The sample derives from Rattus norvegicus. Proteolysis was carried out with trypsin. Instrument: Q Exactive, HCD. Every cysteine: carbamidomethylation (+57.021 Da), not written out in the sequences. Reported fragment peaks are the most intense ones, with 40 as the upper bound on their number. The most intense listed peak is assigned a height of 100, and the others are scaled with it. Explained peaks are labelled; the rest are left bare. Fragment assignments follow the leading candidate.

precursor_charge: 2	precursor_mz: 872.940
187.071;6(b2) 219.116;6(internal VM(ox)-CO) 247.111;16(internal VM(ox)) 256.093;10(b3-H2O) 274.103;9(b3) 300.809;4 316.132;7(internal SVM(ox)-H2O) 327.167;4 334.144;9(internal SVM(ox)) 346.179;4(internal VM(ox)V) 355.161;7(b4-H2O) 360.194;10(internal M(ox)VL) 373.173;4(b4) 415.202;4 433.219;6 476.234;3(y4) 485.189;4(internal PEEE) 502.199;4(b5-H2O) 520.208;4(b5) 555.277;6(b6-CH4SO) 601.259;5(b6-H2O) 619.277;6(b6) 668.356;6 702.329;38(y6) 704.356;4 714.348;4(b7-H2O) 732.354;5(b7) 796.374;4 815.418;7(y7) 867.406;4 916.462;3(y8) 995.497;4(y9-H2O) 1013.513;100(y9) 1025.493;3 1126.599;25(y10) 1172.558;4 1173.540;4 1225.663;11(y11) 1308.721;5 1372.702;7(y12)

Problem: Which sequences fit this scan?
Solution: GESVM(ox)VLPTLPEEEAK
Match probability: 99%

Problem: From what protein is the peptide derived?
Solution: Peroxiredoxin-6 (Prdx6, O35244), residues 184 to 199.

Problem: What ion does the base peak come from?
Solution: At m/z 1013.513: y9, corresponding to the last 9 residues (PTLPEEEAK), charge 1+.